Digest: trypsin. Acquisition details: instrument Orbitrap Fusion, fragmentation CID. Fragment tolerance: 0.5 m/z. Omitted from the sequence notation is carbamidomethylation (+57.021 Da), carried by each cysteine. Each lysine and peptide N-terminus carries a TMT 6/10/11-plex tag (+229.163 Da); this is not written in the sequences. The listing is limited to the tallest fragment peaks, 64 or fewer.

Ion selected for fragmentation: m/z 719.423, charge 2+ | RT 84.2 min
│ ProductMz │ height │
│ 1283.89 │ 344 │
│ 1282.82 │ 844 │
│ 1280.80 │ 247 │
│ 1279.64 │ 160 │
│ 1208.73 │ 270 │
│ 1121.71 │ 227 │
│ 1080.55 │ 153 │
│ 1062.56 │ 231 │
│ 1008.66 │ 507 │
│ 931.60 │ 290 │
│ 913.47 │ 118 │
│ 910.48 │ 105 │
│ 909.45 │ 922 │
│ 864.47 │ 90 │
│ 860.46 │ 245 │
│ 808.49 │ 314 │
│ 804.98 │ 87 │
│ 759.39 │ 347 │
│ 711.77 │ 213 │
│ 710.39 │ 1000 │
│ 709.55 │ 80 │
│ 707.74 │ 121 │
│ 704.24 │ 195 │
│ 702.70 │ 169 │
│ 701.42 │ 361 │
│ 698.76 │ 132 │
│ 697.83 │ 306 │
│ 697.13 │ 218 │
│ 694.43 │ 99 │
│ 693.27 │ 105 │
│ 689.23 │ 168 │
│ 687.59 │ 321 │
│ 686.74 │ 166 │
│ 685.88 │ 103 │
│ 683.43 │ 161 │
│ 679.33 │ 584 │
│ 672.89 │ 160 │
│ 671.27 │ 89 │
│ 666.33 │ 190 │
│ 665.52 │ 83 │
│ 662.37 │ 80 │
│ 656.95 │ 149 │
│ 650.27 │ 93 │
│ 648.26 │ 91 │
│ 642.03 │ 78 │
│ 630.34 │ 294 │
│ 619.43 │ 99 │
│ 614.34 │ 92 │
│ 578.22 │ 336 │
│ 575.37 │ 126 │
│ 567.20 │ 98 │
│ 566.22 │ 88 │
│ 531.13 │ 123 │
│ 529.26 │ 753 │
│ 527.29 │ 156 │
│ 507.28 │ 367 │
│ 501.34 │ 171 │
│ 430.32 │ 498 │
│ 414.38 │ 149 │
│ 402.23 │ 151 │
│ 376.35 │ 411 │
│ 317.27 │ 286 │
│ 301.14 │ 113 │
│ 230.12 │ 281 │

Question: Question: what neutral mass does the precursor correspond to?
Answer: 1436.831 Da, calculated as (m/z − 1.00728) × 2.

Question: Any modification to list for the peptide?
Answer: No reportable modification.

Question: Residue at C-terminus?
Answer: That is lysine (K).

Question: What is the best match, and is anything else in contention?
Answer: SLVTETAMK
Confidence: confident, 99%

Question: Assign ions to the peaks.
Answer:
376.35,y1+ +K
507.28,y2+ +M
578.22,y3+ +A
679.33,y4+ +T
808.49,y5+ +E
909.45,y6+ +T
1008.66,y7+ +V
1121.71,y8+ +L
317.27,b1+ +S
430.32,b2+ +L
529.26,b3+ +V
630.34,b4+ +T
759.39,b5+ +E
860.46,b6+ +T
931.60,b7+ +A
1062.56,b8+ +M
662.37,y4-NH3+
913.47,b7-H2O+
402.23,a2+
501.34,a3+
710.39,parent-H2O++
910.48,y6+ M+1

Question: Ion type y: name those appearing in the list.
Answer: y1, y2, y3, y4, y5, y6, y7 and y8.

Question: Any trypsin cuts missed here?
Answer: No, none.